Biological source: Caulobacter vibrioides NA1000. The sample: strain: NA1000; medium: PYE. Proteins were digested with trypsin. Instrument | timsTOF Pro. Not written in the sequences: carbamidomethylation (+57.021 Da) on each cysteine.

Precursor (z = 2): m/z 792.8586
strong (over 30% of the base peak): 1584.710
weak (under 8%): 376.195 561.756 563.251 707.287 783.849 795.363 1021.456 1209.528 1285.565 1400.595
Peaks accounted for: 376.20 -> y(4), 1021.46 -> y(10), 561.76 -> y(11)++, 1285.57 -> y(12), 1400.60 -> y(13), 1209.53 -> b(11), 783.85 -> precursor-H2O++, 1584.71 -> precursor
Rank 1: IADYTGKEESDGSGR
Probability: 0.90
Chemical formula: C64H101N19O28; Error: -2.3 ppm; Share of listed intensity explained: 97%; Backbone bonds with an ion: 5 of 14; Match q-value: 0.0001; From protein: Putative transcription activator protein HfaB (hfaB, P27343); Protein positions: 75-89; Taxon: Caulobacter vibrioides; Neutral mass: 1583.703 Da